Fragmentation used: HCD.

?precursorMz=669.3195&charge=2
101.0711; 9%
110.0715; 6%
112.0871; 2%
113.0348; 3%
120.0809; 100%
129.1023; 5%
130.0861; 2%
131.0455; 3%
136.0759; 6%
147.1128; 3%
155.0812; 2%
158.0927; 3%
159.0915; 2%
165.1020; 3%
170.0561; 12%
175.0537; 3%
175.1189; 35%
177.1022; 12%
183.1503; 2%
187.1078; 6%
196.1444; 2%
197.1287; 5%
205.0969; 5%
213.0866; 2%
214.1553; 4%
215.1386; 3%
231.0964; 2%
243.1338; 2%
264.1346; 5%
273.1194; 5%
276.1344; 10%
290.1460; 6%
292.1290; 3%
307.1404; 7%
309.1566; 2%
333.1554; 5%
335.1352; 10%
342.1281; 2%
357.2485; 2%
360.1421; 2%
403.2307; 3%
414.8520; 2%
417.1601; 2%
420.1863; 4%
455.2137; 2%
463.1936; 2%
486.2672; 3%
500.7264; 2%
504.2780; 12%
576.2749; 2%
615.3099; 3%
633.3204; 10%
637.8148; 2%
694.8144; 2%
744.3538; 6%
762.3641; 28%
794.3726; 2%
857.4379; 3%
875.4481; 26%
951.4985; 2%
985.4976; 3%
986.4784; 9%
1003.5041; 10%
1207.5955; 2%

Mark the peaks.
y_1 (175.12); y_2 (290.15); y_3 (403.23); y_4 (504.28); y_5 (633.32); y_6 (762.36); y_7 (875.45); y_8 (1003.50); y_10 (1207.60); b_1 (131.05); b_3 (335.14); b_4 (463.19); b_5 (576.27); y_1-NH3 (158.09); y_2-NH3 (273.12); y_4-H2O (486.27); y_5-H2O (615.31); y_6-H2O (744.35); y_7-H2O (857.44); y_8-H2O (985.50); y_8-NH3 (986.48); b_2-H2O (170.06); a_3 (307.14); int(GF-CO) (177.10); int(TI-H2O) (197.13); int(GF) (205.10); int(ET-H2O) (213.09); int(TI) (215.14); int(ET) (231.10); int(IE) (243.13); int(FQ) (276.13); int(GFQ) (333.16); int(EET-H2O) (342.13); int(EET) (360.14); Imm-Q (101.07); Imm-R-NH3 (112.09); Imm-F (120.08)

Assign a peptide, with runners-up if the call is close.
1. [+43.0058]-SGFQIEETIDR, 99%

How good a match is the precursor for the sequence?
Theory gives m/z 669.3202; the error is then -1.1 ppm.

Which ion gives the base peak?
The m/z 120.0809 peak is Imm-F, meaning the immonium ion of phenylalanine.